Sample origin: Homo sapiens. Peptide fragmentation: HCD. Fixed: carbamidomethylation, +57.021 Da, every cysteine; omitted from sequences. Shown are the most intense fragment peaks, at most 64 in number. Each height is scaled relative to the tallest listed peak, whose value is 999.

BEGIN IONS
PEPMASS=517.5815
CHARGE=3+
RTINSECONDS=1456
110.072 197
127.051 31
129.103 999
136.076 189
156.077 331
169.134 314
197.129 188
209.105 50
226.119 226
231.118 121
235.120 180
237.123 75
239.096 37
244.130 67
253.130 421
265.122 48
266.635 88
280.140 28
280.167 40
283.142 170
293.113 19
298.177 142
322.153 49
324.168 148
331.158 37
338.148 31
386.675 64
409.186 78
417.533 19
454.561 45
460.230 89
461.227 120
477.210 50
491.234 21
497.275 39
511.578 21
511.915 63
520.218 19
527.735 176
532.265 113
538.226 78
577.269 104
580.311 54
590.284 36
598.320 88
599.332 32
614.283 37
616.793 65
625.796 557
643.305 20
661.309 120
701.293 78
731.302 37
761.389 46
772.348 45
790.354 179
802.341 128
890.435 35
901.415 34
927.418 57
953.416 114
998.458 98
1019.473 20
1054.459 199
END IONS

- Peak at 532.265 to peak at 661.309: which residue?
  Gap of 129.044 observed, consistent with residue mass 129.043 for glutamate (E).

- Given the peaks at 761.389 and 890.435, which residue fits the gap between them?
  Measured gap 129.046 versus residue mass 129.043: a match to glutamate (E).

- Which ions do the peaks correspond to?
  156.077 (y(1) +H); 253.130 (y(2) +P); 324.168 (y(3) +A); 461.227 (y(4) +H); 231.118 (y(4)²⁺); 532.265 (y(5) +A); 266.635 (y(5)²⁺); 661.309 (y(6) +E); 331.158 (y(6)²⁺); 790.354 (y(7) +E); 953.416 (y(8) +Y); 477.210 (y(8)²⁺); 1054.459 (y(9) +T); 527.735 (y(9)²⁺); 577.269 (y(10)²⁺ +V); 625.796 (y(11)²⁺ +P); 417.533 (y(11)³⁺); 460.230 (y(12)³⁺ +K); 497.275 (b(5)); 598.320 (b(6) +T); 761.389 (b(7) +Y); 890.435 (b(8) +E); 1019.473 (b(9) +E); 614.283 (b(11)²⁺ +AH); 235.120 (y(2)-H2O); 322.153 (y(6)-H2O²⁺); 386.675 (y(7)-H2O²⁺); 616.793 (y(11)-H2O²⁺); 283.142 (b(3)-H2O); 580.311 (b(6)-H2O); 511.578 (p-H2O³⁺); 169.134 (int(PV-CO)); 197.129 (int(PV)); 209.105 (int(AH)); 244.130 (int(DK)); 280.140 (int(AHA)); 280.167 (int(PVT-H2O)); 293.113 (int(YE)); 298.177 (int(PVT)); 338.148 (int(EAH)); 409.186 (int(EAHA)); 590.284 (int(PVTYE)); 110.072 (H immonium); 136.076 (Y immonium)

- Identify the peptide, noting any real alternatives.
    GDKPVTYEEAHAPH	firm, 99%